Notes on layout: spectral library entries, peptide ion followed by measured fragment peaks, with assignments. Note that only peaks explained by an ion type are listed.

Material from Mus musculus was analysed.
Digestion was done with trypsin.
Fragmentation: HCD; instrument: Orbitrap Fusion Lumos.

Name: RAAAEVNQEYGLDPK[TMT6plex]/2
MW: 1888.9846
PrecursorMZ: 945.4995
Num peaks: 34
211.119 1 b2-NH3
230.170 12 tag ion
353.194 1 b4-NH3
376.276 7 y1
471.268 2 a5
473.329 85 y2
482.236 4 b5-NH3
499.263 5 b5
588.356 2 y3
598.332 2 b6
695.348 2 b7-NH3
712.374 3 b7
758.462 2 y5
812.438 2 a8
823.406 1 b8-NH3
840.432 2 b8
921.525 2 y6
936.495 2 precursor-H2O++
936.987 4 precursor-NH3++
941.480 5 a9
952.449 4 b9-NH3
969.475 6 b9
1104.543 2 a10
1115.513 1 b10-NH3
1132.539 2 b10
1161.567 1 a11
1172.533 2 b11-NH3
1189.560 2 b11
1274.649 7 y9-H2O
1285.618 2 b12-NH3
1302.645 4 b12
1399.661 2 b13-H2O
1400.645 26 b13-NH3
1417.671 100 b13
Confidence: high, 99%

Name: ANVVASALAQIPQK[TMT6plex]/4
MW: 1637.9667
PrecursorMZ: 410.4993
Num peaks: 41
141.066 9 AS-H2O internal
157.134 8 AL-CO internal
158.092 3 a2
159.076 3 AS internal
169.061 11 b2-NH3
171.149 4 VV-CO internal
185.128 11 AL internal
186.087 40 b2
186.124 7 NV-CO internal
198.124 3 PQ-CO internal
199.144 4 VV internal
200.103 27 AQ internal
212.103 9 ASA-H2O internal
214.119 4 NV internal
226.119 5 PQ internal
230.114 2 ASA internal
230.170 19 tag ion
254.150 3 SAL-H2O internal
256.166 2 ALA internal
257.161 2 a3
272.161 5 SAL internal
285.156 24 b3
292.684 9 y3-NH3++
301.197 19 y3++
313.187 17 NVV internal
339.203 11 QIP internal
343.198 4 ASAL internal
356.229 2 a4
367.198 4 b4-NH3
376.276 64 y1
384.224 8 b4
486.324 4 y2-H2O
487.308 28 y2-NH3
504.334 45 y2
524.283 6 b6-H2O
542.293 2 b6
584.360 3 y3-NH3
595.320 3 b7-H2O
601.387 100 y3
613.330 2 b7
714.470 5 y4
Confidence: high, 99%